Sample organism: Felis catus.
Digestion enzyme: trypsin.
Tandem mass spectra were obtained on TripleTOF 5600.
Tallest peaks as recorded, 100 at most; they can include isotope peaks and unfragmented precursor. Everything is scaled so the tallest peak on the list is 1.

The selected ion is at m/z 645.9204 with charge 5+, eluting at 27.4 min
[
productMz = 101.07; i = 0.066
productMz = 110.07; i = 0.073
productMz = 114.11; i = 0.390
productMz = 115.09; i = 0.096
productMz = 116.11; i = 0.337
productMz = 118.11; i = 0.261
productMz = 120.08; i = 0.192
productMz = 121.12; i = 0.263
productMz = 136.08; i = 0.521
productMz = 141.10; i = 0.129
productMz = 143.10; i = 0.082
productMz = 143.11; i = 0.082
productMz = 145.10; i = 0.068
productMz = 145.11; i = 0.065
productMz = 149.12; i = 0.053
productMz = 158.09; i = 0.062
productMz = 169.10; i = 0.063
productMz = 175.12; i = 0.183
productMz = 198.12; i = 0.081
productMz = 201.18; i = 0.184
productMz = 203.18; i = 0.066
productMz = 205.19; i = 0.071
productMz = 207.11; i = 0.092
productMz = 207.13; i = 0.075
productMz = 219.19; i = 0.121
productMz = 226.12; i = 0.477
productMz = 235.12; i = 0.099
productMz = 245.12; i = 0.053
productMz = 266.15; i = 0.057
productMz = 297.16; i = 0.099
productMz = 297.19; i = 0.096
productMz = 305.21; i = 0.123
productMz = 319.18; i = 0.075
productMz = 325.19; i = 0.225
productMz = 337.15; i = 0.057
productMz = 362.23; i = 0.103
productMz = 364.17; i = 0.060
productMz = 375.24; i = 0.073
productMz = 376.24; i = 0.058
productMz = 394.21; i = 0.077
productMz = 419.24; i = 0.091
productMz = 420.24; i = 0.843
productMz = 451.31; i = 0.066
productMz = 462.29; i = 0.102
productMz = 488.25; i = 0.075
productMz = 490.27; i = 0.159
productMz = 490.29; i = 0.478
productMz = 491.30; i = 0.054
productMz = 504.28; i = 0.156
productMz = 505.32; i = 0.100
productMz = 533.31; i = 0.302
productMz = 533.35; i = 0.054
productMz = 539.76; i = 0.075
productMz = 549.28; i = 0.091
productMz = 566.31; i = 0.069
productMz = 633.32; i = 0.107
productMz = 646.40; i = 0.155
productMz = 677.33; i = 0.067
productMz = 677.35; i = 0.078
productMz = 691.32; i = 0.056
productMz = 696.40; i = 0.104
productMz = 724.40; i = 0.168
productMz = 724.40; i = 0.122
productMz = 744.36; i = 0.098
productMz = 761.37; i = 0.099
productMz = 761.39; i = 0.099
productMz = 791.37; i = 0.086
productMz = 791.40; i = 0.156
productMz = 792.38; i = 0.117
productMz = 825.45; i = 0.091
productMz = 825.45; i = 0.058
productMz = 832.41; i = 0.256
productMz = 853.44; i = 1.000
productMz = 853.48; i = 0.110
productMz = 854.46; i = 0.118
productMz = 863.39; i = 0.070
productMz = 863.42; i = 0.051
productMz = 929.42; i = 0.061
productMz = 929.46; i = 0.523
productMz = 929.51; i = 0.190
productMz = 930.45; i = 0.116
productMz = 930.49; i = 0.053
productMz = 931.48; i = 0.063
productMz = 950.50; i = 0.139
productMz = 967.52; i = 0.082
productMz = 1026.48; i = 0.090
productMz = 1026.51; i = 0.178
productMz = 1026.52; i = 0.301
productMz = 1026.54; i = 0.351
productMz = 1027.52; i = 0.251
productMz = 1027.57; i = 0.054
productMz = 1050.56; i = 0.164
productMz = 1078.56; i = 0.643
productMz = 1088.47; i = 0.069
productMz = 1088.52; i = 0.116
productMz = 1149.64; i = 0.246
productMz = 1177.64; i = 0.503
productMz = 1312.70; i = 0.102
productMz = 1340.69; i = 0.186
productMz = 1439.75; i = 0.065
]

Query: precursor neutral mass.
Taking the proton mass 1.00728 off the m/z and then multiplying by 5 gives 3224.566 Da.

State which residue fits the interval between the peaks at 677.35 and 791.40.
The step is 114.05; asparagine (N) has residue mass 114.04 and matches it.

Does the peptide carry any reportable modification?
Yes, the peptide carries an iTRAQ 8-plex tag on the N-terminus and an iTRAQ 8-plex tag on K13.

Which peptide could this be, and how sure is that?
(itraq8)-DEQNMGLSFYTDK(itraq8)PQATQEQMR
Probability: 99%

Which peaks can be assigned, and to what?
101.07,immonium Q
114.11,reporter ion
116.11,reporter ion
118.11,reporter ion
121.12,reporter ion
136.08,immonium Y
158.09,y(1)-NH3+
175.12,y(1)+
420.24,b(1)+
549.28,b(2)+
677.35,b(3)+
691.32,y(5)+
791.40,b(4)+
792.38,y(6)+
863.39,y(7)+
950.50,y(13)++
1088.52,y(9)+

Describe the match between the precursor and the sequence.
By calculation the m/z is 645.9211, which means an error of -1.1 ppm.

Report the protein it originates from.
Alpha-1-acid glycoprotein (ORM1, A0ABI7WZE4), residues 136 to 157; number of other genes with the same peptide: 1.